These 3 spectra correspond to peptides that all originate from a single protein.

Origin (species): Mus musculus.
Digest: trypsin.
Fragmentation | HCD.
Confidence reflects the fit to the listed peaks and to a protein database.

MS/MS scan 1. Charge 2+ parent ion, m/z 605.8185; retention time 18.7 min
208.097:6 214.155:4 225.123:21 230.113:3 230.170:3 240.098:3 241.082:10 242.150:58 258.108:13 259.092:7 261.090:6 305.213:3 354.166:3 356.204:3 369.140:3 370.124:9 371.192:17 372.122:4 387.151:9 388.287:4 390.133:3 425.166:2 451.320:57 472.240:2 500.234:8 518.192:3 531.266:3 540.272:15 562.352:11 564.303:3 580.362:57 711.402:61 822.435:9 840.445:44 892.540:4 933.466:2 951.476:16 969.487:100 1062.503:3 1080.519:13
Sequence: IQEEMEK[+304.2071] (0.99)
Assigned peaks: y1 (451.320) | y2 (580.362) | y3 (711.402) | y4 (840.445) | y5 (969.487) | b2 (242.150) | b3 (371.192) | b4 (500.234) | y2-H2O (562.352) | y4-H2O (822.435) | y5-H2O (951.476) | y6-NH3 (1080.519) | y6-H2O++ (540.272) | b2-NH3 (225.123) | b3-NH3 (354.166) | a2 (214.155) | a4 (472.240) | int QE-CO (230.113) | int QE-H2O (240.098) | int EE-H2O (241.082) | int QE (258.108) | int EE (259.092) | int EM (261.090) | int QEE-H2O (369.140) | int EEM-H2O (372.122) | int QEE (387.151) | int EEM (390.133) | int QEEM (518.192) | whole tag (305.213)

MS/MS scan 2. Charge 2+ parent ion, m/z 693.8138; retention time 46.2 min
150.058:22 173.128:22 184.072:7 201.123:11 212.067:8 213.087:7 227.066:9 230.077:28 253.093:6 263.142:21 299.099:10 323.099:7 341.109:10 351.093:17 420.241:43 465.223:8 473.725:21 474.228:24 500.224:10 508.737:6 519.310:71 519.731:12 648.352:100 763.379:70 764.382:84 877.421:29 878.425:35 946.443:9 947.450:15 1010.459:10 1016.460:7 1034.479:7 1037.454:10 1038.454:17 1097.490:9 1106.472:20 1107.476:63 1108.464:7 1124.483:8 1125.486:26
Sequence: [+304.2071]-DVEDNC[+57.0215]SLM (0.99)
Assigned peaks: y1 (150.058) | y2 (263.142) | b1 (420.241) | b2 (519.310) | b3 (648.352) | b4 (763.379) | b5 (877.421) | b6 (1037.454) | b7 (1124.483) | b7-H2O (1106.472) | int SL-CO (173.128) | int SL (201.123) | int DN (230.077)

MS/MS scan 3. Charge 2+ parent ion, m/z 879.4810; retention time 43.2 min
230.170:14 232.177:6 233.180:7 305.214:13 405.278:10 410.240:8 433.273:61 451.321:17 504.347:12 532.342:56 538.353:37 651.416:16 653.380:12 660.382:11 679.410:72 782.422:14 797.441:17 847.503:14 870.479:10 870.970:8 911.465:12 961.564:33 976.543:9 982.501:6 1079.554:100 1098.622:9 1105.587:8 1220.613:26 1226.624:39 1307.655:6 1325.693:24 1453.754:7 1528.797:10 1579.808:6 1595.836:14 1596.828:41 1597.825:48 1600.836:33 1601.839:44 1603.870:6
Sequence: [+304.2071]-QVFPAEEDSK[+304.2071] (0.99)
Assigned peaks: y1 (451.321) | y2 (538.353) | y3 (653.380) | y4 (782.422) | y5 (911.465) | y6 (982.501) | y7 (1079.554) | y8 (1226.624) | y9 (1325.693) | b1 (433.273) | b2 (532.342) | b3 (679.410) | b5 (847.503) | b6 (976.543) | b7 (1105.587) | b8 (1220.613) | b9 (1307.655) | a1 (405.278) | a2 (504.347) | a3 (651.416) | precursor-H2O++ (870.479) | precursor-NH3++ (870.970) | whole tag (305.214)

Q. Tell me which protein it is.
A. Unconventional myosin-VI (Myo6, Q64331).

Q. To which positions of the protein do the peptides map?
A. QVFPAEEDSK (47-56), DVEDNCSLM (58-66), IQEEMEK (929-935).

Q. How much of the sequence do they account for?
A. 26 of 1262 residues (2%).